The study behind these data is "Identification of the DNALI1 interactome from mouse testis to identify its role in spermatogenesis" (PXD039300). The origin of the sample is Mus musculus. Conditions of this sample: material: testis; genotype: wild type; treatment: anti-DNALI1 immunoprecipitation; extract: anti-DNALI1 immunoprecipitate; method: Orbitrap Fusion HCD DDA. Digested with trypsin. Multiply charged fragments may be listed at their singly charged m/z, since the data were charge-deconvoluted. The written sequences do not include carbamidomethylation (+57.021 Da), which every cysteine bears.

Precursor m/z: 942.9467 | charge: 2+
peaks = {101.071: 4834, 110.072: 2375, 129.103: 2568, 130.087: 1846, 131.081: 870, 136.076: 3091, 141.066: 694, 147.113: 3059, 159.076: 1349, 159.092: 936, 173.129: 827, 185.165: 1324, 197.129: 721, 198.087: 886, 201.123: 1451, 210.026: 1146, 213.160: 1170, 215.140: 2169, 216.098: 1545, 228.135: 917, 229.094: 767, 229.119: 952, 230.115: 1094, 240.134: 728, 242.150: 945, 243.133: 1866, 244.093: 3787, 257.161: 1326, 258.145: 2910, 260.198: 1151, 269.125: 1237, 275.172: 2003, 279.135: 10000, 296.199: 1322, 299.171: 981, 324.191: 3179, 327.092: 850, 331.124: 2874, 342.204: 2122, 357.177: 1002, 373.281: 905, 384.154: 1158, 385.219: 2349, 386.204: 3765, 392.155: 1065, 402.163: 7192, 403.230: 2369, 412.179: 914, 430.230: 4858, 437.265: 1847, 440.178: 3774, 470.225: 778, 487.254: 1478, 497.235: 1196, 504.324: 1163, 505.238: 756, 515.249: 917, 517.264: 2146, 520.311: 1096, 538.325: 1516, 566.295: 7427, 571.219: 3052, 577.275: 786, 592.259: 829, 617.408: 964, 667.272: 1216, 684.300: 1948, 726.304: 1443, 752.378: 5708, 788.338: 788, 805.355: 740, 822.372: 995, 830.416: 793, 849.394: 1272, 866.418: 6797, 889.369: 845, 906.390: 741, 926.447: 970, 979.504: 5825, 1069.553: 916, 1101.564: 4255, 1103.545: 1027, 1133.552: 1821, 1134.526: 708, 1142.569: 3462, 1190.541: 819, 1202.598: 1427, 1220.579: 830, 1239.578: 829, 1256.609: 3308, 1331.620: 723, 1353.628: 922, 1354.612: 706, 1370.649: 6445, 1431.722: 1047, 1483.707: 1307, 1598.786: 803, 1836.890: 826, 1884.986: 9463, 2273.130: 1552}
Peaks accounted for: {"147.11": "y(1)+", "275.17": "y(2)+", "403.23": "y(3)+", "566.30": "y(4)+", "752.38": "y(5)+", "866.42": "y(6)+", "979.50": "y(7)+", "1142.57": "y(8)+", "1256.61": "y(9)+", "1370.65": "y(10)+", "159.08": "b(2)+", "402.16": "b(4)+", "515.25": "b(5)+", "906.39": "b(8)+", "129.10": "y(1)-H2O+", "130.09": "y(1)-NH3+", "257.16": "y(2)-H2O+", "258.15": "y(2)-NH3+", "385.22": "y(3)-H2O+", "386.20": "y(3)-NH3+", "849.39": "y(6)-NH3+", "1239.58": "y(9)-NH3+", "1353.63": "y(10)-NH3+", "141.07": "b(2)-H2O+", "269.13": "b(3)-H2O+", "384.15": "b(4)-H2O+", "497.24": "b(5)-H2O+", "726.30": "b(7)-NH3+", "889.37": "b(8)-NH3+", "131.08": "a(2)+", "487.25": "a(5)+", "198.09": "internal SQ-H2O", "201.12": "internal DI-CO", "216.10": "internal SQ", "228.14": "internal IN", "229.09": "internal NN", "229.12": "internal DI", "244.09": "internal QD", "331.12": "internal SQD", "357.18": "internal QDI", "392.16": "internal NNY", "577.28": "internal YLNW", "101.07": "imm. Q", "136.08": "imm. Y", "159.09": "imm. W"}
First choice: ASQDINNYLNWYQQK (high)
Modified residues: none
Elemental formula: C84H121N23O27
Protein's organism: Mus musculus